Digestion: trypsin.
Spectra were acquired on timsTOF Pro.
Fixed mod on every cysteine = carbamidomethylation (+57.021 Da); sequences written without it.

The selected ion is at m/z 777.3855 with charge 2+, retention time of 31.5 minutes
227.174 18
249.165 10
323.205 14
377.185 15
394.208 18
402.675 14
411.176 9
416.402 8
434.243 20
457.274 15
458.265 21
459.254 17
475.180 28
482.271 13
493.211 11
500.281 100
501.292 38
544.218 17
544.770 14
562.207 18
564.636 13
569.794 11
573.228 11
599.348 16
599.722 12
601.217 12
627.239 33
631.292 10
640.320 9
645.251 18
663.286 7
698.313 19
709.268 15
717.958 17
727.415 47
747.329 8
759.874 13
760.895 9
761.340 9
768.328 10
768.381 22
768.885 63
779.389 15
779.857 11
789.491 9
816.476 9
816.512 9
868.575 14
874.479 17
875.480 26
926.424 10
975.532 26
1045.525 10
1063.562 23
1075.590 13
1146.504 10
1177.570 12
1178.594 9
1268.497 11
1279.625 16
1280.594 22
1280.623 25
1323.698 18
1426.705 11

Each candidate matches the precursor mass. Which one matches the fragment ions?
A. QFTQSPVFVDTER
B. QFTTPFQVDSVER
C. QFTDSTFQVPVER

Result: C, QFTDSTFQVPVER. Matched b and y ions: 2 for A, 2 for B and 7 for C.

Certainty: 0.99
Identified fragments: 500.281 (y4) | 768.885 (prec-NH3^2) | 727.415 (y6) | 475.180 (b4-NH3) | 975.532 (y8) | 768.381 (prec-H2O^2) | 562.207 (b5-NH3) | 874.479 (y7) | 599.348 (y5) | 377.185 (b3) | 482.271 (y4-H2O) | 1177.570 (y10) | 1045.525 (y9-NH3)